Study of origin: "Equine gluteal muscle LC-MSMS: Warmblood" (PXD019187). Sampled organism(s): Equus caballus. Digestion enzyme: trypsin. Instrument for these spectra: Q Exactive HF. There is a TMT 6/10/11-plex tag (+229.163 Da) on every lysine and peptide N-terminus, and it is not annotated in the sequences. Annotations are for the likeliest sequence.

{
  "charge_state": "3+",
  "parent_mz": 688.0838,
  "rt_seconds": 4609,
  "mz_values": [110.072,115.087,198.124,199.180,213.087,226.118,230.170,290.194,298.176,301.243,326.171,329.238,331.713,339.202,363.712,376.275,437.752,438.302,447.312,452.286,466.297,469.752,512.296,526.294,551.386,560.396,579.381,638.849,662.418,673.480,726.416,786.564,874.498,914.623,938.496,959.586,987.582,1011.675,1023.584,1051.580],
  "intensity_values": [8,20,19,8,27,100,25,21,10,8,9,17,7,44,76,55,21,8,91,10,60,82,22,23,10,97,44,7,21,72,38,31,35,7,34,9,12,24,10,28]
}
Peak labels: y1 +K (376.275), y2 +A (447.312), y3 +L (560.396), y4 +I (673.480), y5 +I (786.564), y6 +Q (914.623), y7 +P (1011.675), b1 +V (329.238), b2 +H (466.297), b3 +I (579.381), b3^2 (290.194), b4 +M[+15.9949] (726.416), b4^2 (363.712), b6 +PD (938.496), b6^2 (469.752), b7 +I (1051.580), b7^2 (526.294), b9^2 +PQ (638.849), b4-CH4SO (662.418), b6-CH4SO (874.498), b7-CH4SO (987.582), a1 (301.243), a2 (438.302), a3 (551.386), a7 (1023.584), int PQ-CO (198.124), int PD (213.087), int PQ (226.118), int PDI (326.171), int IPQ (339.202), int IPQI (452.286), Imm-H (110.072), cleaved tag (230.170)
Sequence: VHIM[+15.9949]PDIPQIILAK
Conf.: secure, 99%
Next best: none in contention
Explained intensity: 92%; Taxon: Equus caballus; Observed mass: 2061.230 Da; Order taken from the database: P5-D6